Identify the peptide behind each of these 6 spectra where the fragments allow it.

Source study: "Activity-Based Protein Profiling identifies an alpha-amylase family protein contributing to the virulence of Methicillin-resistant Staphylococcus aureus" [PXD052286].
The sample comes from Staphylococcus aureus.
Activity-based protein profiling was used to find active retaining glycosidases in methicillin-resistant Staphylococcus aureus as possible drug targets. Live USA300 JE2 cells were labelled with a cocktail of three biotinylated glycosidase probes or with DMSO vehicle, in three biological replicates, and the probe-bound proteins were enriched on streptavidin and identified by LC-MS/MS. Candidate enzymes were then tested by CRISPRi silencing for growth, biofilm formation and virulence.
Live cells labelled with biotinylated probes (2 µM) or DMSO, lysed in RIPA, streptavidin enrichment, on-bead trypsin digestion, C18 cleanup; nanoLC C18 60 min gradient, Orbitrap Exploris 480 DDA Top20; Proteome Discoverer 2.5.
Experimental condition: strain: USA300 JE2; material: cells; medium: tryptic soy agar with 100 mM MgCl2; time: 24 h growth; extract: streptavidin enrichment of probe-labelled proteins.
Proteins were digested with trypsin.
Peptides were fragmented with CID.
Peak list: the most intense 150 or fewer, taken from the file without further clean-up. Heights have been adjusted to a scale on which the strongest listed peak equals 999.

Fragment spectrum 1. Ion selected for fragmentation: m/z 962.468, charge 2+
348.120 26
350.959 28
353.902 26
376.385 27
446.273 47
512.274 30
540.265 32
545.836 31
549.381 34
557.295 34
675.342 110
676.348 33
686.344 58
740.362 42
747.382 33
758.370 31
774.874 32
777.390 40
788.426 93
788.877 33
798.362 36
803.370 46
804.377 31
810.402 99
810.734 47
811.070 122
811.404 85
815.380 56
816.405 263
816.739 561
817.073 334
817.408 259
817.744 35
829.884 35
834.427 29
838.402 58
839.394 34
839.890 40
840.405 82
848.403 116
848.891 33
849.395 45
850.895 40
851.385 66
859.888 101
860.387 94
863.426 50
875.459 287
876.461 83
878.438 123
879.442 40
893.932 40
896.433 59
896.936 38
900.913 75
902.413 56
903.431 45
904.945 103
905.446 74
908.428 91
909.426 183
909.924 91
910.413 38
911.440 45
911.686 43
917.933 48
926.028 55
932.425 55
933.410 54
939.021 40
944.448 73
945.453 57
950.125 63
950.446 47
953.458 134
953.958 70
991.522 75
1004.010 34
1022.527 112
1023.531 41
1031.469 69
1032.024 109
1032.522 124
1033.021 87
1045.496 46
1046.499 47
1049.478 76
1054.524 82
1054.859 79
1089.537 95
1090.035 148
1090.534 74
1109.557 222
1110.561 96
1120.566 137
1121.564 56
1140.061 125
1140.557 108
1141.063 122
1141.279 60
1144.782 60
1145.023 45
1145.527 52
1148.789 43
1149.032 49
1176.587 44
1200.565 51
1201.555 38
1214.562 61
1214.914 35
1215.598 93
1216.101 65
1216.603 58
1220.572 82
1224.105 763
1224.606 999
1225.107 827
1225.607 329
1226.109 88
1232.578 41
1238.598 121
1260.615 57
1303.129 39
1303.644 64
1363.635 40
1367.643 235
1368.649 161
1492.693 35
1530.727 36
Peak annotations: 446.27 = y4+ | 540.27 = b5-NH3+ | 557.30 = b5+ | 675.34 = y6+ | 676.35 = y6+ isotope | 788.43 = y7+ | 788.88 = y14-H2O++ | 815.38 = b7+ | 875.46 = y8+ | 876.46 = y8+ isotope | 902.41 = b8+ | 953.46 = precursor-H2O++ | 953.96 = precursor-H2O++ isotope | 1022.53 = y9+ | 1023.53 = y9+ isotope | 1031.47 = b9-H2O+ | 1049.48 = b9+ | 1109.56 = y10+ | 1110.56 = y10+ isotope | 1232.58 = b11-NH3+ | 1238.60 = y11+ | 1363.64 = b12+ | 1367.64 = y12+ | 1368.65 = y12+ isotope
Peptide call: LTDNIEESFSLNDGLTR
Reliability: firm
Other possibilities: n/a
Bond coverage: 9 of 16
Precursor neutral mass: 1922.921 Da

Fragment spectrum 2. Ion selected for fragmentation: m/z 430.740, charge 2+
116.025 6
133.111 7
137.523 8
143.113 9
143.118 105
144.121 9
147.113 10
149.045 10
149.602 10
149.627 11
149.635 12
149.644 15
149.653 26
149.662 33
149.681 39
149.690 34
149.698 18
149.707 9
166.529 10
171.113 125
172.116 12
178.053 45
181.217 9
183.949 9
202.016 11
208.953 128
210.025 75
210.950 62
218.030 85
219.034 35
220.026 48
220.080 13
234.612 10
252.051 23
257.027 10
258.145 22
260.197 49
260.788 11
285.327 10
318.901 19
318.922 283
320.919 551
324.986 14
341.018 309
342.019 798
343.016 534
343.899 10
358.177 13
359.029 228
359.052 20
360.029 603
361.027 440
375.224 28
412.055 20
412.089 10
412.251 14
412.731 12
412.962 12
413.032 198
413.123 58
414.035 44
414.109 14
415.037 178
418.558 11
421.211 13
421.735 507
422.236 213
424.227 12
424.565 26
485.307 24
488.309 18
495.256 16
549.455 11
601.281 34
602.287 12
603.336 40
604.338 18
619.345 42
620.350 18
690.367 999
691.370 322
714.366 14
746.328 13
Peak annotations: 143.12 = a2+ | 144.12 = a2+ isotope | 147.11 = y1+ | 171.11 = b2+ | 172.12 = b2+ isotope | 258.15 = b3+ | 260.20 = y2+ | 375.22 = y3+ | 421.74 = precursor-H2O++ | 422.24 = precursor-H2O++ isotope | 488.31 = y4+ | 601.28 = b6+ | 602.29 = b6+ isotope | 603.34 = y5+ | 604.34 = y5+ isotope | 690.37 = y6+ | 691.37 = y6+ isotope | 714.37 = b7+
Peptide call: GISDLDLK
Reliability: firm
Other possibilities: n/a
Bond coverage: 6 of 7
Precursor neutral mass: 859.465 Da

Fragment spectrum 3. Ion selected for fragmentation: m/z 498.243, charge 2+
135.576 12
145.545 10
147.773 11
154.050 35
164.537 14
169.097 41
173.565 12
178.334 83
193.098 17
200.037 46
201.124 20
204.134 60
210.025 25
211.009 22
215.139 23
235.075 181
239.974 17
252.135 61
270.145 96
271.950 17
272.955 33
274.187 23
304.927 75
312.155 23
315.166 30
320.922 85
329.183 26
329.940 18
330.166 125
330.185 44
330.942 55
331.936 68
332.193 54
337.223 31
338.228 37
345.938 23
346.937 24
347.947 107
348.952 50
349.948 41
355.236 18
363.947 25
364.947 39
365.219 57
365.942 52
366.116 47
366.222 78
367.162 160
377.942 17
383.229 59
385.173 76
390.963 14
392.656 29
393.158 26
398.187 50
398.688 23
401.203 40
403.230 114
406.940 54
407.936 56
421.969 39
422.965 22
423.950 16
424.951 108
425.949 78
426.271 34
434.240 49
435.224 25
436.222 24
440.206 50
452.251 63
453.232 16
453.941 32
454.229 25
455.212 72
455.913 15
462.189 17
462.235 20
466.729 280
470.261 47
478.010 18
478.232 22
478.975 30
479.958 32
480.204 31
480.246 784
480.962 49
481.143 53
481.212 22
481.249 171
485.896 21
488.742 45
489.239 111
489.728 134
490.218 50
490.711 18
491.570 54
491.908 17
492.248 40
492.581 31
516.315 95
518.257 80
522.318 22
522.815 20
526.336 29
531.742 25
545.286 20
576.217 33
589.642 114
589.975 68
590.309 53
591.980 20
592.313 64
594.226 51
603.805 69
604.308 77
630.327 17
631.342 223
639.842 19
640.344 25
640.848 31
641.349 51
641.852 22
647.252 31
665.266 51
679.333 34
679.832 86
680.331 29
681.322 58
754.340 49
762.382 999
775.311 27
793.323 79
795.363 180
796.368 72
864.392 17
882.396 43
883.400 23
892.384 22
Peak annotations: 201.12 = b2+ | 274.19 = y2+ | 315.17 = b3+ | 398.19 = y6++ | 398.69 = y6++ isotope | 403.23 = y3+ | 478.23 = b4+ | 489.24 = precursor-H2O++ | 489.73 = precursor-NH3++ | 518.26 = y4+ | 681.32 = y5+ | 795.36 = y6+ | 796.37 = y6+ isotope | 864.39 = y7-H2O+ | 882.40 = y7+ | 883.40 = y7+ isotope
Peptide call: LSNYDEVR
Reliability: good
Other possibilities: n/a
Bond coverage: 6 of 7
Precursor neutral mass: 994.471 Da

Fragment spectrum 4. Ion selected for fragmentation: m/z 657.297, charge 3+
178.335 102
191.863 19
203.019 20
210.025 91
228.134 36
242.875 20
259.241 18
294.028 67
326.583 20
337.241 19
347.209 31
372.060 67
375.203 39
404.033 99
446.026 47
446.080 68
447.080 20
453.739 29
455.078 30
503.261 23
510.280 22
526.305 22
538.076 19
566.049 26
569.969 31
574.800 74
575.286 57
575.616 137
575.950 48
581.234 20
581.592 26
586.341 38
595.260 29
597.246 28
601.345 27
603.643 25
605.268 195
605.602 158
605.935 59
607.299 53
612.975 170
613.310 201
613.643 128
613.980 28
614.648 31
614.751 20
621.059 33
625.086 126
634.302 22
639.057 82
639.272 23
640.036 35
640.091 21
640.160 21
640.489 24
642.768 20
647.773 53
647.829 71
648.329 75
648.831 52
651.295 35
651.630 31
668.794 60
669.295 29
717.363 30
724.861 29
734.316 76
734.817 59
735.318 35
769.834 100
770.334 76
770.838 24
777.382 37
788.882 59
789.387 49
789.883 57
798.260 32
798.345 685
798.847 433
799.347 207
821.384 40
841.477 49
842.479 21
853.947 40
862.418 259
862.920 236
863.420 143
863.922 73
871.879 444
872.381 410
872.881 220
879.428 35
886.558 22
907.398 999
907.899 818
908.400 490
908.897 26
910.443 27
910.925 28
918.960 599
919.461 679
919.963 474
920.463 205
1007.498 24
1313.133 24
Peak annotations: 228.13 = b3+ | 347.21 = a4+ | 375.20 = b4+ | 503.26 = b6+ | 581.59 = y15+++ | 595.26 = y10++ | 605.27 = y16+++ | 605.60 = y16+++ isotope | 605.94 = y16+++ 2nd isotope | 634.30 = b7+ | 651.30 = precursor-H2O+++ | 651.63 = precursor-H2O+++ isotope | 668.79 = y11++ | 669.30 = y11++ isotope | 734.32 = y12++ | 734.82 = y12++ isotope | 735.32 = y12++ 2nd isotope | 769.83 = y13++ | 770.33 = y13++ isotope | 770.84 = y13++ 2nd isotope | 798.35 = y14++ | 798.85 = y14++ isotope | 799.35 = y14++ 2nd isotope | 871.88 = y15++ | 872.38 = y15++ isotope | 872.88 = y15++ 2nd isotope | 907.40 = y16++ | 907.90 = y16++ isotope | 908.40 = y16++ 2nd isotope | 908.90 = y16++ 3rd isotope
Peptide call: GVAFGAMFSDSEDLMHQK
Reliability: good
Other possibilities: n/a
Bond coverage: 7 of 17
Precursor neutral mass: 1968.869 Da

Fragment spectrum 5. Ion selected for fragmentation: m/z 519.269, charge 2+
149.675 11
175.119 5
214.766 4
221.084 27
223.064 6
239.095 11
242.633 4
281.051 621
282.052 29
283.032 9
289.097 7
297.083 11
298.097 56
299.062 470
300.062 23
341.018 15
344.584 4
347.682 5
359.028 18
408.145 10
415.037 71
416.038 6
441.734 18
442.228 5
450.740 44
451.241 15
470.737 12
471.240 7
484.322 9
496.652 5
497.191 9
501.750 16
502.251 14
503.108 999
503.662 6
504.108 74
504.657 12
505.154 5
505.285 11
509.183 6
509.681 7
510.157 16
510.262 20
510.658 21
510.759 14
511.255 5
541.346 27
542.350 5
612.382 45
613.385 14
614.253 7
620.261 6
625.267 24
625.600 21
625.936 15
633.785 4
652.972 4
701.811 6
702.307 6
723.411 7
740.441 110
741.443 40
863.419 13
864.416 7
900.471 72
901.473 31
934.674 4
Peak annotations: 175.12 = y1+ | 298.10 = b2+ | 408.15 = b3-H2O+ | 442.23 = y8-NH3++ | 450.74 = y8++ | 451.24 = y8++ isotope | 484.32 = y4+ | 497.19 = b4+ | 510.26 = precursor-H2O++ | 510.76 = precursor-H2O++ isotope | 541.35 = y5+ | 542.35 = y5+ isotope | 612.38 = y6+ | 613.39 = y6+ isotope | 723.41 = y7-NH3+ | 740.44 = y7+ | 741.44 = y7+ isotope | 863.42 = b8+ | 864.42 = b8+ isotope | 900.47 = y8+ | 901.47 = y8+ isotope
Peptide call: HC[+57.0215]QAGPLVR
Reliability: good
Other possibilities: n/a
Bond coverage: 6 of 8
Precursor neutral mass: 1036.523 Da

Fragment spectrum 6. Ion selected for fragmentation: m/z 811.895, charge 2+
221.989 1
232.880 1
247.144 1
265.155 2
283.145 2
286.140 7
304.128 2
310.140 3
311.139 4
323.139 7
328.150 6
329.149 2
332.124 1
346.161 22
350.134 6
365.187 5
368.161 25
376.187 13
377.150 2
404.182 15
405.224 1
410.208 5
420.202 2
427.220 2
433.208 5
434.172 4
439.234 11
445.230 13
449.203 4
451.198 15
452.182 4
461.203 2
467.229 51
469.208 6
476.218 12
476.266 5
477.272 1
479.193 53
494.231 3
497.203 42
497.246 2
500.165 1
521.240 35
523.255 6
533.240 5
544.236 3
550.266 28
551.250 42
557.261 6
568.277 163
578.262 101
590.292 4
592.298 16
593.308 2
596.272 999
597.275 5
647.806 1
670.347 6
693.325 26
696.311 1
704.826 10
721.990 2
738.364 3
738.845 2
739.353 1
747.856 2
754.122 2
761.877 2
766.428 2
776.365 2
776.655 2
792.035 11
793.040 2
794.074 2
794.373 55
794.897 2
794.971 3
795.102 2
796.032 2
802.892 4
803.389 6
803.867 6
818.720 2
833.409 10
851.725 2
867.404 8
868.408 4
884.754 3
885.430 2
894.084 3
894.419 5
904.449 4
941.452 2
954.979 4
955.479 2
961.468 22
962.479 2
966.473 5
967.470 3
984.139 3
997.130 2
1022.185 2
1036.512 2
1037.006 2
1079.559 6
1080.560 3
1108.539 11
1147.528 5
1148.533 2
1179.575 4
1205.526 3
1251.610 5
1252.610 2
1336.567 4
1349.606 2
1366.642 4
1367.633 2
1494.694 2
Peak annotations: 405.22 = y3+ | 476.27 = y4+ | 477.27 = y4+ isotope | 544.24 = b5+ | 738.36 = y6+ | 738.85 = y13-H2O++ | 739.35 = y13-H2O++ isotope | 747.86 = y13++ | 802.89 = precursor-H2O++ | 803.39 = precursor-NH3++ | 867.40 = y7+ | 868.41 = y7+ isotope | 885.43 = b8+ | 966.47 = y8+ | 967.47 = y8+ isotope | 1079.56 = y9+ | 1080.56 = y9+ isotope | 1147.53 = b10+ | 1148.53 = b10+ isotope | 1251.61 = y11+ | 1252.61 = y11+ isotope | 1349.61 = b12+ | 1366.64 = y12+ | 1494.69 = y13+
Peptide call: KQDGDLVEFDAMVR
Reliability: tentative
Other possibilities: n/a
Precursor neutral mass: 1621.775 Da